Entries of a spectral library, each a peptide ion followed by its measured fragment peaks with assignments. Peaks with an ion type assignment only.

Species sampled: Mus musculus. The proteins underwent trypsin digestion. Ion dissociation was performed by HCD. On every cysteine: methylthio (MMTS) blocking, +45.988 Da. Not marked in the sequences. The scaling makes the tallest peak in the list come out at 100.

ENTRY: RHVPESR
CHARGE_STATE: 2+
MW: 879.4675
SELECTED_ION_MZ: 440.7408
m/z интенсивность отнесение
724.373 40 y6
706.362 8 b6
688.356 4 b6-H2O
678.368 4 a6
619.331 64 b5
602.303 7 b5-NH3
591.336 18 a5
587.314 16 y5
488.246 21 y4
471.219 10 y4-NH3
432.228 65 precursor-NH3++
431.735 12 precursor-H2O++
393.235 17 b3
376.208 5 b3-NH3
365.241 6 a3
362.690 10 y6++
294.166 4 b2
277.140 9 b2-NH3
262.151 100 y2
245.124 5 y2-NH3
237.135 5 b4-NH3++
175.119 16 y1
157.108 18 y1-H2O
Certainty: firm

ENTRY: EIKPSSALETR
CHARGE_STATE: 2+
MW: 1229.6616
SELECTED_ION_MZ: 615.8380
m/z интенсивность отнесение
988.543 6 y9
937.499 1 b9-H2O
860.446 100 y8
843.425 2 y8-NH3
842.436 3 y8-H2O
763.394 7 y7
713.384 1 b7
676.363 3 y6
606.832 29 precursor-H2O++
589.330 2 y5
551.319 1 y10++
518.294 1 y4
494.774 20 y9++
486.263 2 y9-NH3++
485.770 2 y9-H2O++
450.271 1 b4-H2O
430.727 6 y8++
276.167 7 y2
243.134 2 b2
242.186 2 int. IK
215.139 9 a2
175.119 3 y1
Certainty: firm

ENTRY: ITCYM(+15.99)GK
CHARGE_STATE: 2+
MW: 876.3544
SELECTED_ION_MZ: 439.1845
m/z интенсивность отнесение
764.278 3 y6
663.228 6 y5
599.232 5 y5-CH4SO
215.139 16 b2
187.144 13 a2
147.113 4 y1
136.076 4 Y immonium
130.086 3 y1-NH3
129.102 7 y1-H2O
86.097 100 L/I immonium
84.081 5 K-NH3 immonium
74.061 3 T immonium
Certainty: good

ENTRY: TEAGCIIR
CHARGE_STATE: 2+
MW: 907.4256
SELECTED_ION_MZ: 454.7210
m/z интенсивность отнесение
678.344 57 y6
607.307 25 y5
401.287 7 y3
231.098 45 b2
203.103 74 a2
175.119 30 y1
102.055 9 E immonium
86.097 100 L/I immonium
84.045 12 E-H2O immonium
74.061 20 a1
Certainty: firm